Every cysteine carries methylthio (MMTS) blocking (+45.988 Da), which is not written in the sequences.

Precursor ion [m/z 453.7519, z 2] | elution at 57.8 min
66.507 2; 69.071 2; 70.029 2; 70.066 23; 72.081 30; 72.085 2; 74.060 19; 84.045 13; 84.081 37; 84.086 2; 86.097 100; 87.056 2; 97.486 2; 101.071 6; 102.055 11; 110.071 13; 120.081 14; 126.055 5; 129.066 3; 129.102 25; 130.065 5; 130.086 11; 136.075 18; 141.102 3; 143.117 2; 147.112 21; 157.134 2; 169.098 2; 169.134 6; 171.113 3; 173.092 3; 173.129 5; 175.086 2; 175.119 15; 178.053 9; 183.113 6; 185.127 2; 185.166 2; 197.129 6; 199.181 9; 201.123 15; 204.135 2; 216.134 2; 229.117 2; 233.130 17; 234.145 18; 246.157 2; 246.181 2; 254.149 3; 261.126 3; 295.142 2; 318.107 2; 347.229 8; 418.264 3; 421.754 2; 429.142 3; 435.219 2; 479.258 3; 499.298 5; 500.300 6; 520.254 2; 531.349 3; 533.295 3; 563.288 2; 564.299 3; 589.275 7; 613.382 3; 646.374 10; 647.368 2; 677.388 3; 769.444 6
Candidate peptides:
1. M[Oxidation]ILDATVK	confident, 99%
Modified residues: oxidation on M1
Elemental formula: C39H71N9O13S
Calculated mass: 905.4892 Da
Intensity explained: 53%
Bonds covered: 6 of 7
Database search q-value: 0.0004
Protein: Myosin-2 (MYO2, P19524)
Residues: 747-754
Measured neutral mass: 905.489 Da
Order not shown by the fragments: M1-I2
Fragment matches: 86.10 -> imm(L/I), 84.08 -> imm(K-NH3), 72.08 -> imm(V), 129.10 -> y1-H2O+, 147.11 -> y1+, 74.06 -> imm(T), 233.13 -> a2+, 201.12 -> y4-NH3++, 130.09 -> y1-NH3+, 646.37 -> y6+, 347.23 -> y3+, 197.13 -> b2-CH4SO+, 533.30 -> y5+, 418.26 -> y4+, 261.13 -> b2+, 246.18 -> y2+, 421.75 -> prec-CH4SO++

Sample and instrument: The sample derives from Saccharomyces cerevisiae. Sample conditions: material: whole cell lysate, affinity pulldown eluate; medium: YPD; time: mid-exponential phase. Proteins were subjected to digestion with trypsin. Tandem mass spectra were obtained on Q Exactive.